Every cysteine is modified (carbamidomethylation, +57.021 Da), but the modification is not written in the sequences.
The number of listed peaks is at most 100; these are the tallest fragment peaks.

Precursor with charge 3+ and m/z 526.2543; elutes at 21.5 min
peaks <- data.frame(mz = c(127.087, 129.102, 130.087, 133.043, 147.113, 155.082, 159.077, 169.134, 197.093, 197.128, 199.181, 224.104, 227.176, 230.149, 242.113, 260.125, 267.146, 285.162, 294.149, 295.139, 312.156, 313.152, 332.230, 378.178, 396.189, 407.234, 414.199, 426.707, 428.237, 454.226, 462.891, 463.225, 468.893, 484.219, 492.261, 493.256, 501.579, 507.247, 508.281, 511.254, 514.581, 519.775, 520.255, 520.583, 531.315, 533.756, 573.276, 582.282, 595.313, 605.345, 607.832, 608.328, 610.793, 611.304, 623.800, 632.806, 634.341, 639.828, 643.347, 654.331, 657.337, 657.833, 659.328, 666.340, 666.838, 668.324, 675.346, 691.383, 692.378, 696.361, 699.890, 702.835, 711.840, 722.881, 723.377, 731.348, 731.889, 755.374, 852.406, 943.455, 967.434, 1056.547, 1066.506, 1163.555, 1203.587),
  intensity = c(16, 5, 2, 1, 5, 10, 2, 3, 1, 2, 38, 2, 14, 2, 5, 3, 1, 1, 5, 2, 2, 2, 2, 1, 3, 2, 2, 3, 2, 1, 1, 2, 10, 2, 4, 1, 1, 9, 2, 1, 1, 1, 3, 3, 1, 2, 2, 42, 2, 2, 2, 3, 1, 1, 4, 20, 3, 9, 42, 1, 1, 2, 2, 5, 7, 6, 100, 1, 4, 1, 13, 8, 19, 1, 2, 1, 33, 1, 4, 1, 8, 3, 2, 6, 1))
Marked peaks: 147.113 -> y1 +K, 332.230 -> y3 +GK, 492.261 -> y4 +C, 605.345 -> y5 +L, 692.378 -> y6 +S, 852.406 -> y7 +C, 426.707 -> y7(2+), 967.434 -> y8 +D, 484.219 -> y8(2+), 1066.506 -> y9 +V, 533.756 -> y9(2+), 1163.555 -> y10 +P, 582.282 -> y10(2+), 632.806 -> y11(2+) +T, 668.324 -> y12(2+) +A, 711.840 -> y13(2+) +S, 507.247 -> y14(3+) +P, 155.082 -> b2 +GP, 242.113 -> b3 +S, 313.152 -> b4 +A, 414.199 -> b5 +T, 511.254 -> b6 +P, 129.102 -> y1-H2O, 130.087 -> y1-NH3, 675.346 -> y6-NH3, 573.276 -> y10-H2O(2+), 623.800 -> y11-H2O(2+), 702.835 -> y13-H2O(2+), 224.104 -> b3-H2O, 295.139 -> b4-H2O, 396.189 -> b5-H2O, 127.087 -> a2, 520.255 -> parent-H2O(3+), 520.583 -> parent-NH3(3+), 159.077 -> internal SA, 169.134 -> internal PV-CO, 197.128 -> internal PV, 260.125 -> internal SAT, 312.156 -> internal PVD, 133.043 -> immonium C(cam)
Suggested sequence: GPSATPVDCSLCGKK [high]
Precursor error: +1.6 ppm
Explained intensity: 58%
Precursor neutral mass: 1575.741 Da
Residues whose order the peaks leave open: G13-K14

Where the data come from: Experimental condition: run type: standard. Ions fragmented via HCD. The sample consists of synthetic peptides.